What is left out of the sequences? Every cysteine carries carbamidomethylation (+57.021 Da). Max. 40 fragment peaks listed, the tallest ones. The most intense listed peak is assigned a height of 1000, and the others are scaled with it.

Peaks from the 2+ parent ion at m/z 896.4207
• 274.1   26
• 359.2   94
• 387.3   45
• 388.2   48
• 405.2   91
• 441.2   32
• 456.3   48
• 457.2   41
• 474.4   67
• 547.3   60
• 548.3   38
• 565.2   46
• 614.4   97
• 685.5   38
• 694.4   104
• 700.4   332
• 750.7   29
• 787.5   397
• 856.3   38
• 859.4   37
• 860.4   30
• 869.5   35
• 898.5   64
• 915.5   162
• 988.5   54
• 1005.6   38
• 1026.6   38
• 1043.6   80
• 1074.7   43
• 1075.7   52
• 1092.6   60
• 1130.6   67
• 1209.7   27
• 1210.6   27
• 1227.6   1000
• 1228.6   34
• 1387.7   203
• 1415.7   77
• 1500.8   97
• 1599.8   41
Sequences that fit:
  QYLCPSQQSPEDLAR (0.99)
PTMs: only the fixed ones | Calculated monoisotopic mass: 1790.8257 Da | Explained intensity: 91% | Cleavages seen: 10 of 14 | Protein match: Glycine receptor subunit beta (Glrb, P48168) | Position in protein: 36-50 | Observed mass: 1790.827 Da
Ions assigned: 359.2 [y3] | 474.4 [y4] | 700.4 [y6] | 787.5 [y7] | 915.5 [y8] | 1043.6 [y9] | 1130.6 [y10] | 1227.6 [y11] | 614.4 [y11^2] | 1387.7 [y12] | 694.4 [y12^2] | 1500.8 [y13] | 405.2 [b3] | 565.2 [b4] | 1005.6 [b8] | 1092.6 [b9] | 456.3 [y4-H2O] | 898.5 [y8-NH3] | 1026.6 [y9-NH3] | 1209.7 [y11-H2O] | 1210.6 [y11-NH3] | 685.5 [y12-H2O^2] | 274.1 [b2-H2O] | 387.3 [b3-H2O] | 388.2 [b3-NH3] | 547.3 [b4-H2O] | 859.4 [b7-H2O] | 988.5 [b8-NH3] | 1415.7 [b12-H2O] | 1599.8 [b14-H2O] | 1228.6 [y11 isotope]

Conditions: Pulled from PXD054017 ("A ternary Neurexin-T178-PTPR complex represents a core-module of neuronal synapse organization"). The study's record names Mus musculus and Rattus norvegicus. Sample conditions: material: brain membrane fraction; treatment: affinity purification with anti-NRX1-3; method: Orbitrap Elite, CID top10. Digest: trypsin. Fragments were measured at unit resolution, so match them within 0.5 m/z.